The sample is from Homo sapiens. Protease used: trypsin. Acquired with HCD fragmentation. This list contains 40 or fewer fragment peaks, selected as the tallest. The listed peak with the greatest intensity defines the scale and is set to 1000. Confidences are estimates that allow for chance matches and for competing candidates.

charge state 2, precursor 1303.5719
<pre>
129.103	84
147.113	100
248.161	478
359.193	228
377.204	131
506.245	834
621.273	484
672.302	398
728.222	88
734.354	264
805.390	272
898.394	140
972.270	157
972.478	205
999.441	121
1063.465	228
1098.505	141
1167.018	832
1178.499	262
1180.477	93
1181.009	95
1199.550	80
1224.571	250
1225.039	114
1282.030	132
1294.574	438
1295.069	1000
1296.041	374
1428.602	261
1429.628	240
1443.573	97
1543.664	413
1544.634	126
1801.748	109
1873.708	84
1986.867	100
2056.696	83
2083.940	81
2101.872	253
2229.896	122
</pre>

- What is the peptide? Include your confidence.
  ASN[+0.9840]GNARPETVTNDDEEALDEETK, 0.98

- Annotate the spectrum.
  y1 at 147.113, y2 at 248.161, y3 at 377.204, y4 at 506.245, y5 at 621.273, y6 at 734.354, y7 at 805.390, y9 at 1063.465, y10 at 1178.499, y21^2+ at 1167.018, b7 at 672.302, b9 at 898.394, b10 at 999.441, b11 at 1098.505, b12 at 1199.550, b15 at 1543.664, b17 at 1801.748, b21 at 2229.896, y1-18 at 129.103, y3-18 at 359.193, p-18^2+ at 1294.574, p-17^2+ at 1295.069